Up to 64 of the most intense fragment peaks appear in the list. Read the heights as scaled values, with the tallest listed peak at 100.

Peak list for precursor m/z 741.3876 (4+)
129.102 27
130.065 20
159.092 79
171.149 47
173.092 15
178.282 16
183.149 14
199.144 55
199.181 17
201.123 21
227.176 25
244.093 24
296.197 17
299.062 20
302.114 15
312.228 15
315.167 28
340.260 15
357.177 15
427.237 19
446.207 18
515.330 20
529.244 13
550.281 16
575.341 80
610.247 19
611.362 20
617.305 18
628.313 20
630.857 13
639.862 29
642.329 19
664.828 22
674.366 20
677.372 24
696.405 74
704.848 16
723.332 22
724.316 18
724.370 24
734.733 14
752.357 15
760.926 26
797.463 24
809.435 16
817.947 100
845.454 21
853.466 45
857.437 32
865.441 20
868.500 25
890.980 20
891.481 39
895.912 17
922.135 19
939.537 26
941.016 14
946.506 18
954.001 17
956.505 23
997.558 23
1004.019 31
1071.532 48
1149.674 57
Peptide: VVISGGGDTAVDWANELEPIAASVTVVHR
P(correct): 0.99
Modifications: none
Explained intensity: 60%
Bond coverage: 15 of 28
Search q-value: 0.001
Protein: Ferredoxin--NADP reductase 1 (ycgT, O31475)
Ions assigned:
y15++	817.95
y11++	575.34
immonium W	159.09
y13++	696.41
y11	1149.67
b2	199.14
b12	1071.53
a2	171.15
y16++	853.47
b10	857.44
y18++	1004.02
y12++	639.86
ISGG internal	315.17
y9	939.54
y14++	760.93
y8	868.50
y7	797.46
NE internal	244.09
b11	956.51
IS internal	201.12
y5	611.36
y27+++	922.14
y17++	946.51
y15-NH3++	809.44
b3	312.23
TA internal	173.09
DW internal	302.11
NEL internal	357.18
y12-H2O++	630.86

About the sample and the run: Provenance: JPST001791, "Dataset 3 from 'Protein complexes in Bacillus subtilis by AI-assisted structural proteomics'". The biological source of the sample is Bacillus subtilis subsp. subtilis str. 168. Digestion of the proteins employed trypsin. Instrument used: Orbitrap Fusion Lumos.